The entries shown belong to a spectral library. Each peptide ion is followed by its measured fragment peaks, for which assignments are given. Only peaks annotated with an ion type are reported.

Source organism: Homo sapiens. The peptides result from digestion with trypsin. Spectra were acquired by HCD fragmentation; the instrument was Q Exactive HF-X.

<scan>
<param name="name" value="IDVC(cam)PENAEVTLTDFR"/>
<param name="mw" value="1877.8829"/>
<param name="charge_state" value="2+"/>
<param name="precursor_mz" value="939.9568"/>
<peaks>
<pt mz="133.043" intensity="0.333" ion="immonium C(cam)"/>
<pt mz="175.119" intensity="0.149" ion="y1"/>
<pt mz="227.103" intensity="0.083" ion="int(PE)"/>
<pt mz="229.118" intensity="0.494" ion="b2"/>
<pt mz="232.112" intensity="0.075" ion="int(VC(cam)-CO)"/>
<pt mz="260.108" intensity="0.209" ion="int(VC(cam))"/>
<pt mz="322.188" intensity="0.851" ion="y2"/>
<pt mz="328.188" intensity="0.565" ion="b3"/>
<pt mz="341.148" intensity="0.125" ion="int(PEN)"/>
<pt mz="387.133" intensity="0.117" ion="int(C(cam)PE)"/>
<pt mz="488.216" intensity="0.155" ion="b4"/>
<pt mz="538.264" intensity="0.120" ion="y4"/>
<pt mz="541.226" intensity="0.113" ion="int(PENAE)"/>
<pt mz="651.347" intensity="0.113" ion="y5"/>
<pt mz="696.343" intensity="0.317" ion="y12 2+"/>
<pt mz="752.398" intensity="0.356" ion="y6"/>
<pt mz="767.854" intensity="0.100" ion="y13-NH3 2+"/>
<pt mz="776.355" intensity="0.219" ion="y13 2+"/>
<pt mz="851.459" intensity="0.296" ion="y7"/>
<pt mz="980.507" intensity="0.288" ion="y8"/>
<pt mz="1051.531" intensity="0.208" ion="y9"/>
<pt mz="1165.584" intensity="0.179" ion="y10"/>
<pt mz="1391.684" intensity="1.000" ion="y12"/>
</peaks>
</scan>
Probability: 0.99

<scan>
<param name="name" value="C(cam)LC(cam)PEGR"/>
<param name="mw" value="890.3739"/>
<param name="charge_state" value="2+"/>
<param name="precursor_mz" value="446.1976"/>
<peaks>
<pt mz="133.043" intensity="0.439" ion="a1"/>
<pt mz="175.119" intensity="0.281" ion="y1"/>
<pt mz="232.141" intensity="0.353" ion="y2"/>
<pt mz="246.128" intensity="1.000" ion="a2"/>
<pt mz="274.122" intensity="0.253" ion="b2"/>
<pt mz="458.235" intensity="0.644" ion="y4"/>
<pt mz="618.266" intensity="0.938" ion="y5"/>
</peaks>
</scan>
Probability: 0.95

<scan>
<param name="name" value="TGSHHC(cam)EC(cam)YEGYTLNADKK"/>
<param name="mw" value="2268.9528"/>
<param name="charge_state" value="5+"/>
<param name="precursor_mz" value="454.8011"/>
<peaks>
<pt mz="102.056" intensity="0.189" ion="immonium E"/>
<pt mz="110.072" intensity="0.096" ion="immonium H"/>
<pt mz="129.103" intensity="0.236" ion="y1-H2O"/>
<pt mz="130.086" intensity="0.036" ion="y1-NH3"/>
<pt mz="133.044" intensity="0.101" ion="immonium C(cam)"/>
<pt mz="136.076" intensity="1.000" ion="immonium Y"/>
<pt mz="147.113" intensity="0.094" ion="y1"/>
<pt mz="186.089" intensity="0.039" ion="int(NA)"/>
<pt mz="187.145" intensity="0.156" ion="int(TL-CO)"/>
<pt mz="193.098" intensity="0.178" ion="int(GY-CO)"/>
<pt mz="197.129" intensity="0.029" ion="int(TL-H2O)"/>
<pt mz="215.140" intensity="0.105" ion="int(TL)"/>
<pt mz="221.094" intensity="0.038" ion="int(GY)"/>
<pt mz="244.130" intensity="0.034" ion="int(DK)"/>
<pt mz="265.118" intensity="0.034" ion="int(YT)"/>
<pt mz="275.208" intensity="0.151" ion="y2"/>
<pt mz="390.234" intensity="0.035" ion="y3"/>
<pt mz="395.228" intensity="0.096" ion="y7 2+"/>
<pt mz="396.146" intensity="0.033" ion="b7-H2O 2+"/>
<pt mz="405.156" intensity="0.122" ion="b7 2+"/>
<pt mz="476.166" intensity="0.038" ion="b8-H2O 2+"/>
<pt mz="485.170" intensity="0.356" ion="b8 2+"/>
<pt mz="496.268" intensity="0.035" ion="y9-H2O 2+"/>
<pt mz="505.271" intensity="0.071" ion="y9 2+"/>
<pt mz="558.287" intensity="0.034" ion="y5-NH3"/>
<pt mz="560.789" intensity="0.058" ion="y10-H2O 2+"/>
<pt mz="566.699" intensity="0.044" ion="b9 2+"/>
<pt mz="575.316" intensity="0.180" ion="y5"/>
<pt mz="659.736" intensity="0.036" ion="b11 2+"/>
<pt mz="688.400" intensity="0.089" ion="y6"/>
<pt mz="789.442" intensity="0.085" ion="y7"/>
<pt mz="809.298" intensity="0.039" ion="b7"/>
<pt mz="969.330" intensity="0.036" ion="b8"/>
</peaks>
</scan>
Probability: 0.99

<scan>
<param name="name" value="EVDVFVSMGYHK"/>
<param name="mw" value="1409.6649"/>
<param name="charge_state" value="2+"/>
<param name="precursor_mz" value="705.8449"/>
<peaks>
<pt mz="102.055" intensity="0.083" ion="a1"/>
<pt mz="110.072" intensity="0.123" ion="immonium H"/>
<pt mz="120.082" intensity="0.121" ion="immonium F"/>
<pt mz="129.103" intensity="0.157" ion="y1-H2O"/>
<pt mz="147.113" intensity="0.097" ion="y1"/>
<pt mz="187.108" intensity="0.237" ion="int(VS)"/>
<pt mz="201.124" intensity="1.000" ion="a2"/>
<pt mz="211.108" intensity="0.337" ion="b2-H2O"/>
<pt mz="215.104" intensity="0.079" ion="int(VD)"/>
<pt mz="219.151" intensity="0.079" ion="int(VF-CO)"/>
<pt mz="229.119" intensity="0.181" ion="b2"/>
<pt mz="247.145" intensity="0.118" ion="int(VF)"/>
<pt mz="266.162" intensity="0.130" ion="y2-H2O"/>
<pt mz="284.171" intensity="0.414" ion="y2"/>
<pt mz="326.136" intensity="0.760" ion="b3-H2O"/>
<pt mz="344.146" intensity="0.442" ion="b3"/>
<pt mz="362.173" intensity="0.140" ion="int(DVF)"/>
<pt mz="415.221" intensity="0.143" ion="a4"/>
<pt mz="425.205" intensity="0.303" ion="b4-H2O"/>
<pt mz="443.214" intensity="0.172" ion="b4"/>
<pt mz="461.240" intensity="0.082" ion="int(VDVF)"/>
<pt mz="504.255" intensity="0.108" ion="y4"/>
<pt mz="635.299" intensity="0.108" ion="y5"/>
<pt mz="722.328" intensity="0.631" ion="y6"/>
<pt mz="821.398" intensity="0.488" ion="y7"/>
<pt mz="968.470" intensity="0.823" ion="y8"/>
<pt mz="1067.538" intensity="0.113" ion="y9"/>
<pt mz="1182.552" intensity="0.266" ion="y10"/>
</peaks>
</scan>
Probability: 0.99